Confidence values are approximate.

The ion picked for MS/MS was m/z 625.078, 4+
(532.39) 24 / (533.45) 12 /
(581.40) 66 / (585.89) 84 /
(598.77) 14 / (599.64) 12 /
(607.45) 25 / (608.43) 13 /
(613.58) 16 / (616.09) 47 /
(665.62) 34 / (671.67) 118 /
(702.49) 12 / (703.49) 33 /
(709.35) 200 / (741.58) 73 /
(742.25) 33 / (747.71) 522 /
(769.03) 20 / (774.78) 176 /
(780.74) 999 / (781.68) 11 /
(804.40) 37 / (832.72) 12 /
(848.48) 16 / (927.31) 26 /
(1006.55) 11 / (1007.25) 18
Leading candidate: SAVDLPIHLHTHDTSGNGLLTYK(+8.01) [almost certain]
Theoretical neutral mass: 2496.2852 Da | Cleavages seen: 6 of 22 | Order not fixed by the main ion series: S1-A2, P6-G18, L20-K23
Identified fragments:
mz,ion
780.74,y21^3+
747.71,y20^3+
709.35,y19^3+
774.78,y21-18^3+ or y21-17^3+
671.67,y18^3+
927.31,b18^2+
532.39,y4

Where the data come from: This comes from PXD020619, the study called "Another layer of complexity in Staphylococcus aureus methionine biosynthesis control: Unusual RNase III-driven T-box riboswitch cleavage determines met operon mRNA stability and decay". Biological source: Staphylococcus aureus subsp. aureus str. Newman. Experimental condition: strain: Newman; material: cells; medium: chemically defined medium without methionine; treatment: methionine addition after methionine deprivation; dose: 10 mM methionine. Digested with trypsin. Fragments were measured at unit resolution, so match them within 0.5 m/z.